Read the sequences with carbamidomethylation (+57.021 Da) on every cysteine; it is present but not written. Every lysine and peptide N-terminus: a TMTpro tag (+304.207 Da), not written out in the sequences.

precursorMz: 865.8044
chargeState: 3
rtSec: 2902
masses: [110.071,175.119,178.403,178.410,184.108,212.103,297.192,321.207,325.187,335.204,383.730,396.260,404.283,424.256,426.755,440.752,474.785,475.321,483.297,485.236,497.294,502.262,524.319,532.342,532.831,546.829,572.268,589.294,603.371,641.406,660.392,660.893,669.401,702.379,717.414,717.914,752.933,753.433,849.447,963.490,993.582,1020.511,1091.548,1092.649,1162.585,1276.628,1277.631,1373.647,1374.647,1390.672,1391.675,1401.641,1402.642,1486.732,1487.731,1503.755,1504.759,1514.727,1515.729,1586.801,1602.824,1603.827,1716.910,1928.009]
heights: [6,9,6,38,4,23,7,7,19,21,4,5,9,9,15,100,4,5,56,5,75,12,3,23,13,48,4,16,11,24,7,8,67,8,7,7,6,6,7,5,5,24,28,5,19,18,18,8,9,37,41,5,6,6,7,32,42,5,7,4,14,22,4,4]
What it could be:
  VAGHPNIVINNAAGNFISPTER, probability 99%
Mods: only the fixed ones
Chemical formula: C108[13C]7H184N32[15N]2O34
Share of listed intensity explained: 82%
Bonds covered: 19 of 21
Protein: 2,4-dienoyl-CoA reductase [(3E)-enoyl-CoA-producing], mitochondrial (DECR1, Q16698)
Neutral mass: 2594.391 Da
Ions assigned:
110.07,immonium H
175.12,y1+
184.11,int. PN-CO
212.10,int. PN
325.19,int. PNI
335.20,b4++
383.73,b5++
404.28,b1+
424.26,int. PNIV
440.75,b6++
475.32,b2+
485.24,y4-NH3+
497.29,b7++
502.26,y4+
532.34,b3+
546.83,b8++
572.27,y5-NH3+
589.29,y5+
603.37,b9++
641.41,a4+
660.39,b10++
660.89,b10++ isotope
669.40,b4+
702.38,y6+
717.41,b11++
717.91,b11++ isotope
752.93,b12++
753.43,b12++ isotope
849.45,y7+
963.49,y8+
993.58,b7+
1020.51,y9+
1091.55,y10+
1092.65,b8+
1162.59,y11+
1276.63,y12+
1277.63,y12+ isotope
1373.65,y13-NH3+
1374.65,y13-NH3+ isotope
1390.67,y13+
1391.68,y13+ isotope
1486.73,y14-NH3+
1487.73,y14-NH3+ isotope
1503.76,y14+
1504.76,y14+ isotope
1602.82,y15+
1603.83,y15+ isotope

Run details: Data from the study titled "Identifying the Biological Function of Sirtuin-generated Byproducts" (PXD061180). The sample analysed here came from Homo sapiens. Sample details: strain: HCT116; material: cell lysate; extract: soluble fraction after 48-58 °C heat gradient; multiplexed treatments: water control, O-acetyl-ADP-ribose, ADP-ribose, nicotinamide, NAD, AMP (1 mM each). Protein digestion was performed with trypsin. Tandem mass spectra were obtained on Orbitrap Fusion Lumos by means of HCD fragmentation.